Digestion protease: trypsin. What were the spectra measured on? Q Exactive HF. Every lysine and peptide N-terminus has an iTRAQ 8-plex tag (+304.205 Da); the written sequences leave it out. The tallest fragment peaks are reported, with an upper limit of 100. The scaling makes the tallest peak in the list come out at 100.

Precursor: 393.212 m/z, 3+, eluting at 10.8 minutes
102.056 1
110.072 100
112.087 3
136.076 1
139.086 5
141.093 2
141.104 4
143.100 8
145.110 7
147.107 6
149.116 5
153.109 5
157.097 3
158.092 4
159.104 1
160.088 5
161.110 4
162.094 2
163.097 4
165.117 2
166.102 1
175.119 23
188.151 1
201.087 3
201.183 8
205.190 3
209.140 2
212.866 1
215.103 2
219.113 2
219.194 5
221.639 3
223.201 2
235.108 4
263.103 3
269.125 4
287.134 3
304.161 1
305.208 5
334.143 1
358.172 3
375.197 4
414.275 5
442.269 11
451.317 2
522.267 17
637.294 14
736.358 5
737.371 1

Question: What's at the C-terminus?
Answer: Arginine [R].

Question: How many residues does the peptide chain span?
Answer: 7 amino acid residues.

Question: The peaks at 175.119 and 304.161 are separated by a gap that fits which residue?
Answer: Measured gap 129.042 versus residue mass 129.043: a match to glutamate (E).

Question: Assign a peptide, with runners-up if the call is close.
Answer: HVDFAER
Estimated probability: 0.99
Competing matches: n/a

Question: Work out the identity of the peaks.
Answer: {"110.07": "H immonium", "175.12": "y1", "522.27": "y4", "637.29": "y5", "442.27": "b1", "736.36": "y6", "414.28": "a1", "158.09": "y1-NH3", "375.20": "y3", "235.11": "int. DF-CO", "287.13": "y2-NH3", "263.10": "int. DF", "358.17": "y3-NH3", "221.64": "b1(2+)", "112.09": "R-NH3 immonium", "201.09": "int. AE", "219.11": "int. FA", "215.10": "int. VD", "304.16": "y2", "102.06": "E immonium"}